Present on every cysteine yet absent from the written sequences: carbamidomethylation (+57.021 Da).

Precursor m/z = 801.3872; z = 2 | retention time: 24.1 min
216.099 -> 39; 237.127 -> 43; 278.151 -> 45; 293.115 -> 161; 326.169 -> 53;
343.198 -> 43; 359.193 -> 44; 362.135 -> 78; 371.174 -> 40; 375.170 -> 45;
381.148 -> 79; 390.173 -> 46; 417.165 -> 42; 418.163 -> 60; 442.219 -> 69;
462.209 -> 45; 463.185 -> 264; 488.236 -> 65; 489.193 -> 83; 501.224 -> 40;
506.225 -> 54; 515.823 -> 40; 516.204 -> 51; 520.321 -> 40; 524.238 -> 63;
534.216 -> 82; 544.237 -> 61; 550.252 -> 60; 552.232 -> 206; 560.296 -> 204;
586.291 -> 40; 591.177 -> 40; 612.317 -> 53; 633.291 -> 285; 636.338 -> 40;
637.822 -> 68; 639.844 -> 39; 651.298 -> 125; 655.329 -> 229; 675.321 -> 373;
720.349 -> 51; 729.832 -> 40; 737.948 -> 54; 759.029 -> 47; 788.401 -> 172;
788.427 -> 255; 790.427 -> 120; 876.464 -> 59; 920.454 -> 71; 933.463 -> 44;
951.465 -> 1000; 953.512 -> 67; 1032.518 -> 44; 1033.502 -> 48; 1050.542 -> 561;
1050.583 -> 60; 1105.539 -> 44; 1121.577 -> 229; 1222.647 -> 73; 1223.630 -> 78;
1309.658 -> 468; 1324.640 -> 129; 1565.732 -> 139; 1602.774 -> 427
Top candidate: YESTAVYLDTHFR [99%]
PTMs: none; Chemical formula: C73H104N18O23; Theoretical neutral mass: 1600.7522 Da; Bond coverage: 7 of 12; Source protein: NFX1-type zinc finger-containing protein 1 (Znfx1, Q8R151); Protein positions: 355-367; Organism: Mus musculus; Order not fixed by the main ion series: Y1-E2, S3-T4, T10-R13
Identified fragments:
  560.296 y4
  675.321 y5
  788.401 y6
  951.465 y7
  1050.542 y8
  1121.577 y9
  1309.658 y11
  655.329 y11++
  293.115 b2
  552.232 b5
  651.298 b6
  442.219 y3-NH3
  933.463 y7-H2O
  1032.518 y8-H2O
  1033.502 y8-NH3
  362.135 b3-H2O
  463.185 b4-H2O
  534.216 b5-H2O
  633.291 b6-H2O
  524.238 a5
  359.193 STAV internal

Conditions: Species sampled: Mus musculus. Sample conditions: material: bone marrow myeloma cells; treatment: immunoprecipitation with anti-YBX1 antibody; extract: YBX1 immunoprecipitate, in-gel trypsin digest. Protein cleavage by trypsin. The instrument in this experiment was Q Exactive HF; ions were fragmented by CID.